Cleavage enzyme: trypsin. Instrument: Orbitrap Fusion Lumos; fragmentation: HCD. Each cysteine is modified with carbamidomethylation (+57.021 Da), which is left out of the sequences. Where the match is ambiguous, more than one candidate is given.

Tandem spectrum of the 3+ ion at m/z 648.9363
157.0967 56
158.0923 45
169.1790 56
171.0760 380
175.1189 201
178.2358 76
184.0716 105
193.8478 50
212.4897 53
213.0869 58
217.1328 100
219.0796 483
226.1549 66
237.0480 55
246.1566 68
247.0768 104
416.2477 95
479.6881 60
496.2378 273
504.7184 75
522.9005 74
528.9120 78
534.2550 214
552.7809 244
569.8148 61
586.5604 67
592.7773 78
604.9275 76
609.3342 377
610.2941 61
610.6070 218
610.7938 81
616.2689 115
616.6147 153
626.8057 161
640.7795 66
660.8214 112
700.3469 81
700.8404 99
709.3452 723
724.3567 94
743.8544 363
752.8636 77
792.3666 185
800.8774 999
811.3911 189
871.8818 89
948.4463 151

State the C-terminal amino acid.
R (arginine).

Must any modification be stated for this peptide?
Yes; phosphorylation on S4.

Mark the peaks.
y1 +R = 175.1189, y2 +A = 246.1566, y5 +SYL = 609.3342, y6 +D = 724.3567, y7 +S = 811.3911, y8 +H = 948.4463, y9++ +R = 552.7809, y10++ +D = 610.2941, y11++ +T = 660.8214, y12++ +P = 709.3452, b2 +DM = 247.0768, y1-NH3 = 158.0923, y12-H2O++ = 700.3469, y12-NH3++ = 700.8404, y13-H3PO4++ = 743.8544, y14-H3PO4++ = 800.8774, a2 = 219.0796, prec-H3PO4+++ = 616.2689, y10++ M+1 = 610.7938

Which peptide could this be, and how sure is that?
DMNS[Phospho]PTDRHSDSYLAR, 99%

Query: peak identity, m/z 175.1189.
What appears at m/z 175.1189 is y1, namely the last residue (R), charge 1+.

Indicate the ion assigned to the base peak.
That peak, m/z 800.8774, is y14-H3PO4++: the last 14 residues (NSPTDRHSDSYLAR), charge 2+ after loss of phosphoric acid.